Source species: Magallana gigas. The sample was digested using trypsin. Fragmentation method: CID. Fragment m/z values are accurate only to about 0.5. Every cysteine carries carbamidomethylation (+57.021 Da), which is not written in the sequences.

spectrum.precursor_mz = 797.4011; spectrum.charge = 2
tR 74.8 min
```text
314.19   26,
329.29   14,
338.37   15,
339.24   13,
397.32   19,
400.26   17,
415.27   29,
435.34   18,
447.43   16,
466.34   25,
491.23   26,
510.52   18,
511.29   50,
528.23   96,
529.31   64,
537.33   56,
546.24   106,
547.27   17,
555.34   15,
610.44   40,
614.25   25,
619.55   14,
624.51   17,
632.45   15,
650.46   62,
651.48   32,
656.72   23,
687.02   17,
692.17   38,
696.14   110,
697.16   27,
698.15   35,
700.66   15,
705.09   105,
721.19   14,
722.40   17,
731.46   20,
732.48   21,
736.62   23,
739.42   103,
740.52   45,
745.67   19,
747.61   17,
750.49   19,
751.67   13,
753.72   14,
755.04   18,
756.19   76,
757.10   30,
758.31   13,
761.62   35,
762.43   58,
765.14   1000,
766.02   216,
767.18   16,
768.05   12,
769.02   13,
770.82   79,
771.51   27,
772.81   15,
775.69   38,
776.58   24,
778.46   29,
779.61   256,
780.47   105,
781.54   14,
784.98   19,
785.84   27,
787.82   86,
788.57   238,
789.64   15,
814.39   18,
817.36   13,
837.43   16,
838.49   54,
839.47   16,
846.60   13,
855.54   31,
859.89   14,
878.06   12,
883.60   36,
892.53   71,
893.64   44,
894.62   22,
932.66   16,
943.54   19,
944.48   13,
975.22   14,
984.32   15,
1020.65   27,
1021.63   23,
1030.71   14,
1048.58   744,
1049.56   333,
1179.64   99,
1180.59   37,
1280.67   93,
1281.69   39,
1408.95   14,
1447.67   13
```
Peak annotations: y5+ 610.44 | y6+ +E 739.42 | y9+ +PLV 1048.58 | y10+ +M 1179.64 | y11+ +T 1280.67 | y12++ +Q 705.09 | b3+ +NAQ 314.19 | b4+ +T 415.27 | b5+ +M 546.24 | b8+ +PLV 855.54 | y12-H2O++ 696.14 | b5-H2O+ 528.23 | precursor-H2O++ 788.57 | b5+ M+1 547.27 | y9+ M+1 1049.56 | y10+ M+1 1180.59 | y11+ M+1 1281.69
Best match: NAQTMPLVEYTAQK (99%)
Mods: none; Elemental formula: C69H112N18O23S; Theoretical neutral mass: 1592.7868 Da; Neutral mass: 1592.788 Da; Order taken from the database: N1-A2, P6-V8, Y10-K14